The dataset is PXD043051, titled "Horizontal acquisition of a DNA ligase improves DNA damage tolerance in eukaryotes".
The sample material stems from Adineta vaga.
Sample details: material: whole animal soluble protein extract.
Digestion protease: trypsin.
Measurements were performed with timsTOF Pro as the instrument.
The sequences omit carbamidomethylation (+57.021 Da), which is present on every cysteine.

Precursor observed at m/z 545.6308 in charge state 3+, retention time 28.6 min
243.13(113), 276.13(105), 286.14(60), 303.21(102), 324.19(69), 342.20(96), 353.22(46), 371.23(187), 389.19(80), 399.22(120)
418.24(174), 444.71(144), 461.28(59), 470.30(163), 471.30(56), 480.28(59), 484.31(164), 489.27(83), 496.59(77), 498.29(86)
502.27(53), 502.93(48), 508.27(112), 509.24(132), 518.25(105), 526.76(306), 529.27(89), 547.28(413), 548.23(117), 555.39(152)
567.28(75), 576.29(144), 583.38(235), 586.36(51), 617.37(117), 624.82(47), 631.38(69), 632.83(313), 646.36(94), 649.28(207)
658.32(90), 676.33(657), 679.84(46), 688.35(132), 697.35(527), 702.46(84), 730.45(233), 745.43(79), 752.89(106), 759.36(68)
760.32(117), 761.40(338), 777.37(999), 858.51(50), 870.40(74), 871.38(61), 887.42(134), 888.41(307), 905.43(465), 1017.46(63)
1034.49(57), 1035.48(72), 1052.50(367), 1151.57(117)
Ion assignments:
int EL 243.13
y2 303.21
int ELV-H2O 324.19
int ELV 342.20
b3-H2O 353.22
b3 371.23
y6^2 389.19
y3 418.24
y7-NH3^2 444.71
int KELV 470.30
b8^2 480.28
b4 484.31
int ELVF 489.27
y8^2 526.76
y4-H2O 529.27
y4 547.28
a5 555.39
y9-H2O^2 567.28
y9^2 576.29
b5 583.38
y10^2 632.83
y5-H2O 658.32
y5 676.33
y11-H2O^2 688.35
y11^2 697.35
a6 702.46
b6 730.45
y12-NH3^2 752.89
y6-H2O 759.36
y12^2 761.40
y6 777.37
b7 858.51
y7-H2O 887.42
y7-NH3 888.41
y7 905.43
y8-H2O 1034.49
y8-NH3 1035.48
y8 1052.50
y9 1151.57
Putative IDs:
* LKELVFQTEEDRK: confident
Formula: C72H119N19O24; Theoretical neutral mass: 1633.8675 Da; Mass error: +1.9 ppm; Share of listed intensity explained: 79%; Bonds covered: 11 of 12; Precursor neutral mass: 1633.871 Da; Stretches of unproven order: R12-K13